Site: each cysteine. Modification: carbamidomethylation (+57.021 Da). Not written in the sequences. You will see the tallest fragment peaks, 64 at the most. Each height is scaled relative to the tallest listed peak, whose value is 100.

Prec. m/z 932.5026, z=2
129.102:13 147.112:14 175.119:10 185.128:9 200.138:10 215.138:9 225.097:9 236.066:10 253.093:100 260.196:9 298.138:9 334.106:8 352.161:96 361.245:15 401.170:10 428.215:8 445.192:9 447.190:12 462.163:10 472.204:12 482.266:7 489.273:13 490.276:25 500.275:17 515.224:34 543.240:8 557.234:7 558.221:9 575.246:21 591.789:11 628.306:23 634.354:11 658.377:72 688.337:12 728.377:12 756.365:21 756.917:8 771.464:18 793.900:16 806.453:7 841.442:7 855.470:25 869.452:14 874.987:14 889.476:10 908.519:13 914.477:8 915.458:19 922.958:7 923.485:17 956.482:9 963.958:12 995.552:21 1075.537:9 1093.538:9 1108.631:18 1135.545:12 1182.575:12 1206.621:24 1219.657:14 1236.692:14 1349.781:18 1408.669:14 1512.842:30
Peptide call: DHVYLQLSHLPAETLK (secure)
Calculated monoisotopic mass: 1862.9890 Da | Mass error: +0.9 ppm | Cleavages seen: 13 of 15 | Source protein: succinate dehydrogenase (NEMVEDRAFT_v1g113343, A7SCJ3) | Location: 336-351 | Taxon: Nematostella vectensis | Order taken from the database: P11-E13
Annotated peaks:
| m/z | ion |
|---|---|
| 129.10 | y1-H2O+ |
| 147.11 | y1+ |
| 215.14 | TL internal |
| 225.10 | a2+ |
| 253.09 | b2+ |
| 260.20 | y2+ |
| 298.14 | PAE internal |
| 352.16 | b3+ |
| 361.25 | y3+ |
| 489.27 | y9-H2O++ |
| 515.22 | b4+ |
| 628.31 | b5+ |
| 658.38 | y6+ |
| 756.37 | b6+ |
| 756.92 | y13++ |
| 771.46 | y7+ |
| 793.90 | b14-H2O++ |
| 806.45 | y14++ |
| 869.45 | b7+ |
| 874.99 | y15++ |
| 908.52 | y8+ |
| 923.49 | p-H2O++ |
| 956.48 | b8+ |
| 995.55 | y9+ |
| 1075.54 | b9-H2O+ |
| 1093.54 | b9+ |
| 1108.63 | y10+ |
| 1206.62 | b10+ |
| 1219.66 | y11-NH3+ |
| 1236.69 | y11+ |
| 1349.78 | y12+ |
| 1512.84 | y13+ |

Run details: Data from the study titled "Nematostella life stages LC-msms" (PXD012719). The sample is from Nematostella vectensis. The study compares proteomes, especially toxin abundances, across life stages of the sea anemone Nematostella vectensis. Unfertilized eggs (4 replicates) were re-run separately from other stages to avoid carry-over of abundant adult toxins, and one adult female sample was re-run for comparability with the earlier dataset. Enzyme: trypsin. The measurements used Q Exactive as the mass spectrometer and HCD for fragmentation.